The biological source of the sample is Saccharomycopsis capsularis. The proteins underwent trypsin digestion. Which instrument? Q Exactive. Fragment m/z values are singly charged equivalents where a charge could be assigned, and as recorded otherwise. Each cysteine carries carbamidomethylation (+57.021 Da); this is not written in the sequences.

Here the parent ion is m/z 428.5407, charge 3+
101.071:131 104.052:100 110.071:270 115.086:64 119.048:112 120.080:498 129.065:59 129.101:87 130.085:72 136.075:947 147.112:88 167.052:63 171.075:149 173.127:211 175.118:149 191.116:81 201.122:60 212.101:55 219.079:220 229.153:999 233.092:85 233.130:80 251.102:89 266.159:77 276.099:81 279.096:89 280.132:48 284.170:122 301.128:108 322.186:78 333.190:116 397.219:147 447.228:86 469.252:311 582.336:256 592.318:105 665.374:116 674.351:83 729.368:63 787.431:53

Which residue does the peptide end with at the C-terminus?
Lysine (K).

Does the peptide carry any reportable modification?
No.

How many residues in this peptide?
It contains 10 residues.

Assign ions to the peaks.
104.052 -> imm. M, 110.071 -> imm. H, 129.101 -> y1-H2O, 130.085 -> y1-NH3, 136.075 -> imm. Y, 147.112 -> y1, 251.102 -> a2, 266.159 -> y2-H2O, 279.096 -> b2, 284.170 -> y2, 447.228 -> y3, 674.351 -> y5, 787.431 -> y6

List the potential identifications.
YDMSLNIYHK
Certainty: firm

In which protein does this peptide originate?
uS12 prolyl 3,4-dihydroxylase (DASC09_048940, A0AAV5QS62, Saccharomycopsis crataegensis), residues 152 to 161.

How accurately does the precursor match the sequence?
The calculated m/z equals 428.5411; accordingly, the error equals -1.0 ppm.

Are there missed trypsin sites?
None present.